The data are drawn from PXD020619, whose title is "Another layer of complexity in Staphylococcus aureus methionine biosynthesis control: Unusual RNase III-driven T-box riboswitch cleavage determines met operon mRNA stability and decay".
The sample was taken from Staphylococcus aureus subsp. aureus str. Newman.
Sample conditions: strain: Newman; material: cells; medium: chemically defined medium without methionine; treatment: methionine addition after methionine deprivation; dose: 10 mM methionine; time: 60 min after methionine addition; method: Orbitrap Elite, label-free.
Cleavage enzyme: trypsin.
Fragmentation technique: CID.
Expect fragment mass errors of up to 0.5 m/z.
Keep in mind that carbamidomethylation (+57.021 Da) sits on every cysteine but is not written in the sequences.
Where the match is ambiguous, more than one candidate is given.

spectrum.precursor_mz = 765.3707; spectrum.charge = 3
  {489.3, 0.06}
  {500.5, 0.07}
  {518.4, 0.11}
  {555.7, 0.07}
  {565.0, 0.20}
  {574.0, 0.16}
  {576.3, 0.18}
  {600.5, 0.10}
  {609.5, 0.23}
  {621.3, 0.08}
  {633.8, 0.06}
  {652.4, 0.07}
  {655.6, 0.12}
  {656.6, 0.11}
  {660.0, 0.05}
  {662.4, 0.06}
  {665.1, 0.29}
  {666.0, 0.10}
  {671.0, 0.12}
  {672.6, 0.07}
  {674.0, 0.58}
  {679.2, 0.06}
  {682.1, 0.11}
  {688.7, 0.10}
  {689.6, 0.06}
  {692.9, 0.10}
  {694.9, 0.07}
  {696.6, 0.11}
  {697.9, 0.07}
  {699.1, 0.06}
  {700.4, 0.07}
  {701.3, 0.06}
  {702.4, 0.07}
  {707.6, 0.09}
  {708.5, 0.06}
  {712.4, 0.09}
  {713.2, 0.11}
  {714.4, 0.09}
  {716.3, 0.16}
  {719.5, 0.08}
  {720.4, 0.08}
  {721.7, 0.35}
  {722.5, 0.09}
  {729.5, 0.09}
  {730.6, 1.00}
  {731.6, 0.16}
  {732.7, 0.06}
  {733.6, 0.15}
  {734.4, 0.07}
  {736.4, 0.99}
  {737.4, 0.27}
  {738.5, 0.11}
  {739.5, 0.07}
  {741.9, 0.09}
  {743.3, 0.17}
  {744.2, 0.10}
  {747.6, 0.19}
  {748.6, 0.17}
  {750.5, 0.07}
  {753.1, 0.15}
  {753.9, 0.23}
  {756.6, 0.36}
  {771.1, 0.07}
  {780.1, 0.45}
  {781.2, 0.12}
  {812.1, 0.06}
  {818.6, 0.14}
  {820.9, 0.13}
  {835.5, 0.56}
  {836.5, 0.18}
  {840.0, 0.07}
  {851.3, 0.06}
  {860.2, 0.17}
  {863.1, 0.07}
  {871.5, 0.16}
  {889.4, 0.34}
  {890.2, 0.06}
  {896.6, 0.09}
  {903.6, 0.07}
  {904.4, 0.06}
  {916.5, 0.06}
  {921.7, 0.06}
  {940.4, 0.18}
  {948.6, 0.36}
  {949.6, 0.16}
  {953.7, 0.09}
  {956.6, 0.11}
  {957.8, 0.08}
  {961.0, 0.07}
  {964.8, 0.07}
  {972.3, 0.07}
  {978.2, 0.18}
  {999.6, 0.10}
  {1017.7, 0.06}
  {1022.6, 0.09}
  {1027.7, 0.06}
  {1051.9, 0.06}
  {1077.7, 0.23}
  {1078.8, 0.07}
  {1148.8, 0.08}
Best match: [Gln->pyro-Glu]-QTPAHHTDKFAELVCSNSLR, 0.99
Chemical formula: C98H152N30O32S | Theoretical neutral mass: 2293.0910 Da | Explained intensity: 50% | Bond coverage: 11 of 19 | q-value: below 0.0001 | Protein match: Methylenetetrahydrofolate--tRNA-(uracil-5-)-methyltransferase TrmFO (trmFO, A6QGF1) | Residues: 38-57
Explained peaks: 730.6 b13^2 | 736.4 y6 | 674.0 b12^2 | 835.5 y7 | 780.1 b14^2 | 756.6 b7 | 948.6 y8 | 721.7 b13-18^2 | 889.4 y15^2 | 737.4 y6 13C | 1077.7 y9 | 609.5 b11^2 | 576.3 y5 | 836.5 y7 13C | 860.2 b15^2 | 574.0 b10^2 or b15^3 | 871.5 b8 | 949.6 y8 13C | 518.4 b5 | 999.6 b9 | 712.4 y12^2 | 1148.8 y10 | 903.6 b16^2 | 1078.8 y9 13C | 489.3 y4